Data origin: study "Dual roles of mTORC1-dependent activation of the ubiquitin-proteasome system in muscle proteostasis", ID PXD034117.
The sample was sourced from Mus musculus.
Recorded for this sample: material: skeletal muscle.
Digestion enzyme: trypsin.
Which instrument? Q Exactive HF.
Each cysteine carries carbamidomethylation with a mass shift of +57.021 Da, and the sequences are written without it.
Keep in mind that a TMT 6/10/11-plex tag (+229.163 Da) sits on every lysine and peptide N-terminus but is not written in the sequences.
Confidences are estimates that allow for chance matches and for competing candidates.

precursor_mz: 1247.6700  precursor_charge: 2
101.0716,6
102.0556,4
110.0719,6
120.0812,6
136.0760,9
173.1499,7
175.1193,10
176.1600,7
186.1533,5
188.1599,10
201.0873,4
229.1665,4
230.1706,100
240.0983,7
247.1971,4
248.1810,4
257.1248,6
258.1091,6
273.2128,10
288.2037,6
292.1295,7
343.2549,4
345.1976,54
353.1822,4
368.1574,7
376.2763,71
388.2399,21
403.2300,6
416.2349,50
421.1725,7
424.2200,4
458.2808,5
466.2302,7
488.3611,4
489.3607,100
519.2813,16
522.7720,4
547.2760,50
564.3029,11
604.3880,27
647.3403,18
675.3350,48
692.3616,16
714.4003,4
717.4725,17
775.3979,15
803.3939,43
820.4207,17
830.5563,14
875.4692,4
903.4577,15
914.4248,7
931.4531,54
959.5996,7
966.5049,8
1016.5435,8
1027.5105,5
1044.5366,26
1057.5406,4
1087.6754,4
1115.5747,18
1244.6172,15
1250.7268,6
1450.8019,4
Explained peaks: 376.28 y1+, 489.36 y2+, 604.39 y3+, 717.47 y4+, 830.56 y5+, 959.60 y6+, 1250.73 y8+, 1450.80 y10+, 345.20 b1+, 416.23 b2+, 547.28 b3+, 675.34 b4+, 803.39 b5+, 931.45 b6+, 1044.54 b7+, 1115.57 b8+, 1244.62 b9+, 914.42 b6-NH3+, 1027.51 b7-NH3+, 388.24 a2+, 519.28 a3+, 647.34 a4+, 775.40 a5+, 903.46 a6+, 1016.54 a7+, 201.09 AE internal, 240.10 QE-H2O internal, 257.12 QQ internal, 258.11 QE internal, 292.13 YQ internal, 421.17 EYQ internal, 101.07 Q immonium, 102.06 E immonium, 136.08 Y immonium, 230.17 cleaved tag
Top candidate: DAMQQQLAEYQELLDIK
Certainty: 99%
PTMs: only the fixed ones
Monoisotopic mass: 2493.3191 Da
Mass error: +2.6 ppm
Share of listed intensity explained: 82%
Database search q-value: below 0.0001
Neutral mass: 2493.325 Da
Residues whose order the peaks leave open: Y10-Q11